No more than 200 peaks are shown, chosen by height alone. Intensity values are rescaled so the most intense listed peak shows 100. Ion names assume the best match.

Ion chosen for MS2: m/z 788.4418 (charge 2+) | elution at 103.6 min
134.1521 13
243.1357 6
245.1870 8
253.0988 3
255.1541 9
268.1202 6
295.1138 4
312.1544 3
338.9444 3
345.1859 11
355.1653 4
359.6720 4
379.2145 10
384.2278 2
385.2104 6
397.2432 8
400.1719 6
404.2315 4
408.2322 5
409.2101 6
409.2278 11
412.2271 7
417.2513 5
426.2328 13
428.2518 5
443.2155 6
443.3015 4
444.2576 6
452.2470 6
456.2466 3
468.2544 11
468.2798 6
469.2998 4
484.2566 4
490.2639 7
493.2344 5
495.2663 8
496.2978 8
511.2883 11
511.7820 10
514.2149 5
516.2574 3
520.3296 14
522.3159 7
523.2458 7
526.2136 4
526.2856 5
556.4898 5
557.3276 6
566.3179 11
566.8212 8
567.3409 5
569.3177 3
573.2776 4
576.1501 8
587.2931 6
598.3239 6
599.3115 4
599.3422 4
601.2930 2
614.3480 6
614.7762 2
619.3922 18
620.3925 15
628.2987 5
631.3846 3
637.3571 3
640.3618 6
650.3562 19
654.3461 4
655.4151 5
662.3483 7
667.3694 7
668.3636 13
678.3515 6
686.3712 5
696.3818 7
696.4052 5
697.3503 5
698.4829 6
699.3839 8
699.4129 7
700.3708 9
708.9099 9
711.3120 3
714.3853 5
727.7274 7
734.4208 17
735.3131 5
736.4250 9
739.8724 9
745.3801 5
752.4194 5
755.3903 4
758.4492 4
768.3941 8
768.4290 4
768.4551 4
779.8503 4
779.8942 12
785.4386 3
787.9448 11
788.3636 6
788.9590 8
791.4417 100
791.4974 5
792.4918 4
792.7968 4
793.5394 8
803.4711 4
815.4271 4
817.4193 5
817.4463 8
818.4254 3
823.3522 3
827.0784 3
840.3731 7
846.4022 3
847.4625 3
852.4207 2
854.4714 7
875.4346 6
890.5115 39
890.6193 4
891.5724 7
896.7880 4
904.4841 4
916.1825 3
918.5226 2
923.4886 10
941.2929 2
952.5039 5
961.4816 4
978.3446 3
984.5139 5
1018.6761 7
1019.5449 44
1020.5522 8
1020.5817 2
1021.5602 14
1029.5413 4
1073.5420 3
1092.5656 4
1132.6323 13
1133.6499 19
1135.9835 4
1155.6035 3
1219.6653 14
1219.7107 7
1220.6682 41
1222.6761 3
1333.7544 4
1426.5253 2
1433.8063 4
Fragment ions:
* 520.3296 = y4
* 619.3922 = y5
* 734.4208 = y6
* 791.4417 = y7
* 890.5115 = y8
* 1019.5449 = y9
* 1132.6323 = y10
* 1219.6653 = y11
* 1433.8063 = y13
* 557.3276 = b6
* 686.3712 = b7
* 785.4386 = b8
* 404.2315 = y3-NH3
* 426.2328 = b5-H2O
* 668.3636 = b7-H2O
* 1020.5522 = y9 isotope
Assignment: AATLSLEVGDVVFVR
How sure: almost certain, 99%
Modifications: none
Molecular formula: C71H118N18O22
Monoisotopic mass: 1574.8668 Da
Share of listed intensity explained: 27%
Bond coverage: 9 of 14
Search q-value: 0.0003
Protein match: Complement C1q tumor necrosis factor-related protein 3-like (LOC116036426, A0A8C9XI89)
Residues: 165-179
Observed mass: 1574.869 Da

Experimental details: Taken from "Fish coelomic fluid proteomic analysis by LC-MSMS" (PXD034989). The proteins underwent trypsin digestion. Measurements were performed with timsTOF Pro as the instrument.